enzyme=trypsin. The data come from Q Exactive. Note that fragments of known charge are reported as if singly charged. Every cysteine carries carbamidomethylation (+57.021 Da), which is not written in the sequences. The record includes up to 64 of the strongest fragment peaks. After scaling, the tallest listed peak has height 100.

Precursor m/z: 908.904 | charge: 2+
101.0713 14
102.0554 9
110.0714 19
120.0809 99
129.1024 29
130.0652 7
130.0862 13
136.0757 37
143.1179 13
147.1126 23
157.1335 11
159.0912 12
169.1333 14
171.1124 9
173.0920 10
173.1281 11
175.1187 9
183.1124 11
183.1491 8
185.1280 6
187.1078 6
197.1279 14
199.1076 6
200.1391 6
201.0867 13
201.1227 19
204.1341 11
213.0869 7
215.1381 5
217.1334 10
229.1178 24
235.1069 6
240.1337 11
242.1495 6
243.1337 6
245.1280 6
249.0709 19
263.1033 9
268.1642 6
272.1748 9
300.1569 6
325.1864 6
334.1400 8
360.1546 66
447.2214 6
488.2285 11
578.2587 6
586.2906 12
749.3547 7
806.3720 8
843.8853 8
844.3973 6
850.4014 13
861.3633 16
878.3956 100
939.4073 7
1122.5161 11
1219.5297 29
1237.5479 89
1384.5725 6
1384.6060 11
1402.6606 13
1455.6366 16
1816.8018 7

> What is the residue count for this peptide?
15 residues long.

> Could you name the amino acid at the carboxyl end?
Aspartate, i.e. D.

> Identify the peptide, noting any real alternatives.
1. QVRSDYEPFDFALDD (prob. 99%)

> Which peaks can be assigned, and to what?
- 101.0713: a1
- 102.0554: Imm-E
- 120.0809: Imm-F
- 136.0757: Imm-Y
- 157.1335: int. AL-CO
- 185.1280: int. AL
- 200.1391: a2
- 201.1227: int. LD-CO
- 217.1334: int. PF-CO
- 229.1178: int. LD
- 235.1069: int. FD-CO
- 245.1280: int. PF
- 249.0709: y2
- 263.1033: int. FD
- 334.1400: int. DFA
- 360.1546: int. PFD
- 447.2214: int. DFAL
- 488.2285: b8^2
- 578.2587: int. PFDFA
- 586.2906: b5
- 749.3547: b6
- 850.4014: a7
- 861.3633: b7-NH3
- 878.3956: b7
- 939.4073: y8
- 1122.5161: b9
- 1219.5297: b10-H2O
- 1237.5479: b10
- 1384.6060: b11
- 1455.6366: b12
- 1816.8018: precursor

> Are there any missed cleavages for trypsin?
The enzyme failed to cut after R3, giving a count of 1.